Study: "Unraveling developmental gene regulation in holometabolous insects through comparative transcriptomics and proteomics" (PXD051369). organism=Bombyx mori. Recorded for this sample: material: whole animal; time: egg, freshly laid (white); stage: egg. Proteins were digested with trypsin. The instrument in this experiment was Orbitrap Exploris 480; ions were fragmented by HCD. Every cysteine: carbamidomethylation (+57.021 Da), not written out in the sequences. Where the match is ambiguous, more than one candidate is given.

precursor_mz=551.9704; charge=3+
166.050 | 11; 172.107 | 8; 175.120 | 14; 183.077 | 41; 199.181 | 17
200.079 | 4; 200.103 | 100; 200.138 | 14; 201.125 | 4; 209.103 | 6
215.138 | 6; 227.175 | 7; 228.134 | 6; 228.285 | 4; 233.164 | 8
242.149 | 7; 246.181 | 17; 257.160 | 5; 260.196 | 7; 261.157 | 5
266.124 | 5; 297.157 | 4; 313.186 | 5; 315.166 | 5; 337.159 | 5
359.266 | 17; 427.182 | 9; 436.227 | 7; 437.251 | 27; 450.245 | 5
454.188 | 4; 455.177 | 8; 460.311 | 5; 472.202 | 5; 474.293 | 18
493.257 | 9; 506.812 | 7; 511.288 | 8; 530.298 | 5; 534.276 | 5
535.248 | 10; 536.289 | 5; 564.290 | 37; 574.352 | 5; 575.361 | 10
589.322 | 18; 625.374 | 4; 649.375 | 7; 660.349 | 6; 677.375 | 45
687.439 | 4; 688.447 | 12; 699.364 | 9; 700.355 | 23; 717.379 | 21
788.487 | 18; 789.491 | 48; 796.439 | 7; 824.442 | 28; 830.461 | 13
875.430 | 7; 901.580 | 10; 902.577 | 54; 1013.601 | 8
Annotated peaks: y2 +VK (246.181), y3 +L (359.266), y4 +N(+0.98) (474.293), y5 +D (589.322), y6 +Q (717.379), y7 +L (830.461), b2 +NI (228.134), b4 +AH (436.227), b5 +G (493.257), b6 +A (564.290), b7 +L (677.375), b8 +F (824.442), y6-18 (699.364), y6-17 (700.355), b7-17 (660.349), a2 (200.138), a7 (649.375), int. GAL (242.149), int. AHG (266.124), int. LQDN(+0.98) (472.202)
Leading candidate: NIAHGALFLQDN(+0.98)LVK
Confidence in the match: secure
Formula: C75H120N20O22 | Theoretical neutral mass: 1652.8886 Da | Matched intensity: 36% | Bond coverage: 11 of 14 | Measured neutral mass: 1652.889 Da | Order not shown by the fragments: N1-I2, A3-H4, V14-K15